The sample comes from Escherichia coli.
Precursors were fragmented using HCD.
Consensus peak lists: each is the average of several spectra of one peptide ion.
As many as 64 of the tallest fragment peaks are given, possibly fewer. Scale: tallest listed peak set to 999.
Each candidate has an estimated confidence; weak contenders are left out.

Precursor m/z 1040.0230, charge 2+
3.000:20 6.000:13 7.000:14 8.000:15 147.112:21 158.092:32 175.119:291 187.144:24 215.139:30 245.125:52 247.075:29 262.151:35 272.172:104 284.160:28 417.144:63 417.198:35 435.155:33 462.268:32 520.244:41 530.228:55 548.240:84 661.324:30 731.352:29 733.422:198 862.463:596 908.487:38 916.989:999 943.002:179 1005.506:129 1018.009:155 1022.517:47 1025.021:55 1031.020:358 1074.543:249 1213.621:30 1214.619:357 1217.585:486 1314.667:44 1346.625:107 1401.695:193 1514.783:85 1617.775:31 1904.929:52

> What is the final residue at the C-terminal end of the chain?
That is arginine (R).

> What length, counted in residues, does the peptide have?
19 residues.

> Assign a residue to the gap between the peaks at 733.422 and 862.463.
The difference is 129.041, which corresponds to glutamate (E), residue mass 129.043.

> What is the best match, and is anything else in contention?
MDSTLISTRPDEGTLSLSR, 99%

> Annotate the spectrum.
158.092 -> y(1)-NH3 | 175.119 -> y(1) | 187.144 -> int. TL-CO | 215.139 -> int. TL | 245.125 -> y(2)-NH3 | 247.075 -> b(2) | 262.151 -> y(2) | 417.144 -> b(4)-H2O | 417.198 -> int. DSTL | 435.155 -> b(4) | 462.268 -> y(4) | 520.244 -> a(5) | 530.228 -> b(5)-H2O | 548.240 -> b(5) | 661.324 -> b(6) | 733.422 -> y(7) | 862.463 -> y(8) | 916.989 -> y(17)^2 | 1005.506 -> b(9) | 1031.020 -> prec-H2O^2 | 1074.543 -> y(10) | 1213.621 -> y(11)-NH3 | 1217.585 -> b(11) | 1314.667 -> y(12)-NH3 | 1346.625 -> b(12) | 1401.695 -> y(13)-NH3 | 1514.783 -> y(14)-NH3 | 1617.775 -> b(15) | 1904.929 -> b(18)

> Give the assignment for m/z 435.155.
m/z 435.155: b(4), the first 4 residues (MDST), charge 1+.

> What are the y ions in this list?
y1, y2, y4, y7, y8, y10 and y17.

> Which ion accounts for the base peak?
m/z 916.989 is y(17)^2: the last 17 residues (STLISTRPDEGTLSLSR), charge 2+.

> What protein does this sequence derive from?
Shikimate transporter (shiA, P76350), residues 1 to 19.